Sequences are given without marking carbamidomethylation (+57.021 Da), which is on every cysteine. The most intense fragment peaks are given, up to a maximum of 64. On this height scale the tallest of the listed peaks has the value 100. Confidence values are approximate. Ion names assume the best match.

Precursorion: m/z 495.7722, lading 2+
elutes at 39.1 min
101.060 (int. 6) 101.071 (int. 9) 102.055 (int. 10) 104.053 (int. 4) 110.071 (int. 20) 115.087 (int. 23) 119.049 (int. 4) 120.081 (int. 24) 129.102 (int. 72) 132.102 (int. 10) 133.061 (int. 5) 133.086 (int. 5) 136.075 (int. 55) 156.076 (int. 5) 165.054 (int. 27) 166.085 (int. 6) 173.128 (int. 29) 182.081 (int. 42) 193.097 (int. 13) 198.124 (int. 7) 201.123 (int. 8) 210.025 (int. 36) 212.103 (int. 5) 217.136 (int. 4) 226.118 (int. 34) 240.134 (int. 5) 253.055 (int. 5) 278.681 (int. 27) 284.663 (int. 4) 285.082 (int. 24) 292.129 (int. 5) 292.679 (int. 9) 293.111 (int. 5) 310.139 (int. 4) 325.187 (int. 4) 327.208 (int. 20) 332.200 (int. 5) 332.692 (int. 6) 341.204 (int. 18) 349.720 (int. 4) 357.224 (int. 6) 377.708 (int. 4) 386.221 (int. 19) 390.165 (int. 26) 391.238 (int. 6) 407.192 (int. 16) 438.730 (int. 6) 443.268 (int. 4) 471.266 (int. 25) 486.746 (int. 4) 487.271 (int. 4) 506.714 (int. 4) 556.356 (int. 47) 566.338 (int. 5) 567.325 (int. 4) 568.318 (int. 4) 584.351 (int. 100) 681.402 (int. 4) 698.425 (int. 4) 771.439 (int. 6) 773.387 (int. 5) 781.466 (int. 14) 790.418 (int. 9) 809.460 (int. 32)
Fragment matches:
182.081	y1
310.139	y2
407.192	y3
790.418	y6
201.123	b2
357.224	b3
471.266	b4
584.351	b5
292.679	b5(2+)
681.402	b6
341.204	b6(2+)
809.460	b7
292.129	y2-H2O
293.111	y2-NH3
390.165	y3-NH3
773.387	y6-NH3
566.338	b5-H2O
567.325	b5-NH3
332.200	b6-H2O(2+)
332.692	b6-NH3(2+)
173.128	a2
443.268	a4
556.356	a5
781.466	a7
198.124	int(PQ-CO)
226.118	int(PQ)
325.187	int(NLP)
101.071	Q immonium
136.075	Y immonium
Possible sequences: {"TVRNLPQY": "99%"}
Modified residues: none | Monoisotopic mass: 989.5294 Da | Precursor mass error: +0.4 ppm | Intensity explained: 56% | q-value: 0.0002 | From protein: Non-POU domain-containing octamer-binding protein (NONO, Q15233) | Precursor neutral mass: 989.530 Da

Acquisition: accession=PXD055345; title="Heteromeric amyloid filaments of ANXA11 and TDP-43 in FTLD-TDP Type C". Material from Homo sapiens was analysed. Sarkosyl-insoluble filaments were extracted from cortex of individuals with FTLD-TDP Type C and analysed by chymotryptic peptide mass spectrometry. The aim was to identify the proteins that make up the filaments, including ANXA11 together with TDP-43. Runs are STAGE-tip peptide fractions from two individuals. Sample details: material: prefrontal cortex, sarkosyl-insoluble filament extract; clinical group: FTLD-TDP type C; extract: sarkosyl-insoluble, chymotrypsin digest; fraction: 2. The protein sample was treated with chymotrypsin for digestion. Peptides were fragmented with HCD and the spectra were recorded on Q Exactive Plus.